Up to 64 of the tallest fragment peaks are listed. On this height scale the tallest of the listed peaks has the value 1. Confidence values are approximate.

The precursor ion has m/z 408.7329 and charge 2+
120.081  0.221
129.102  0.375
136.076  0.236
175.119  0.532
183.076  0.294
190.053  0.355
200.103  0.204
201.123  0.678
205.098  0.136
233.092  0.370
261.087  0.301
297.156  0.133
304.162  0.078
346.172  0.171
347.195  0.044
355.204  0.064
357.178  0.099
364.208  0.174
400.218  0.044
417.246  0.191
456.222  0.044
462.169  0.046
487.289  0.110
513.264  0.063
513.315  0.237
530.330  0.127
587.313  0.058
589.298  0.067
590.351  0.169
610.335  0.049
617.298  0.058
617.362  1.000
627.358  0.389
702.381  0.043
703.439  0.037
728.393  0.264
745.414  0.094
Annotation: 175.12 y1 | 183.08 b2-17 | 200.10 b2 | 304.16 y2 | 364.21 y6-18^2 | 400.22 b4 | 417.25 y3 | 530.33 y4 | 617.36 y5 | 728.39 y6-17 | 745.41 y6
Rank 1: AQSILER
Probability: 0.99
Precursor error: +1.4 ppm; Intensity explained: 40%; Precursor neutral mass: 815.451 Da

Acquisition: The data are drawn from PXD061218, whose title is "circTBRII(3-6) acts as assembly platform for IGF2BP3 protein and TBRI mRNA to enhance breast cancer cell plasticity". Sample origin: Homo sapiens. Recorded for this sample: strain: MDA-MB-231; material: cell lysate; extract: RNA pull-down with biotinylated antisense probe, on-bead tryptic digest. Enzyme used for proteolysis: trypsin. The peptide ions were fragmented by HCD; the mass spectrometer was Orbitrap Exploris 480.